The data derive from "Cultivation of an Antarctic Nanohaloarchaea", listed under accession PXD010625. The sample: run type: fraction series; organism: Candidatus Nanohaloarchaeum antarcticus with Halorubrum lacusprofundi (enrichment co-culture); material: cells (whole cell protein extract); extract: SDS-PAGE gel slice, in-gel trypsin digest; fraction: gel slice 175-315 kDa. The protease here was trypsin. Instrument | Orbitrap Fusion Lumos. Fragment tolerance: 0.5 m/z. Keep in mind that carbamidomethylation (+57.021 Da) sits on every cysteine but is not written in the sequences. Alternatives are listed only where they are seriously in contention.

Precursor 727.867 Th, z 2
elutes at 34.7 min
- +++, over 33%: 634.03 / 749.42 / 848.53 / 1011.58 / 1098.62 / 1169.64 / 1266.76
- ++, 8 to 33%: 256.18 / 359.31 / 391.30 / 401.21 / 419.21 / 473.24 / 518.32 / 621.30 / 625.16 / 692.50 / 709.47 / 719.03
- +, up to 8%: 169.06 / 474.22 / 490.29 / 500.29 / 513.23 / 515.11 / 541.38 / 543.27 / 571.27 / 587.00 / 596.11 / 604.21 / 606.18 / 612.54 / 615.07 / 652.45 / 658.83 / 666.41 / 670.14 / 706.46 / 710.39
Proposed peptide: STPASYVGAFDAIR
Confidence: high, 99%
Competing matches: -
PTMs: none
Theoretical neutral mass: 1453.7201 Da
Share of listed intensity explained: 70%
Cleavages seen: 9 of 13
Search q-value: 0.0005
Observed mass: 1453.719 Da
Residues whose order the peaks leave open: S1-T2, F10-D11, A12-R14
Assigned peaks: y3 at 359.31 | y5 at 621.30 | y12-H2O++ at 625.16 | y12++ at 634.03 | y6 at 692.50 | b7 at 706.46 | precursor-H2O++ at 719.03 | y7 at 749.42 | y8 at 848.53 | y9 at 1011.58 | y10 at 1098.62 | y11 at 1169.64 | y12 at 1266.76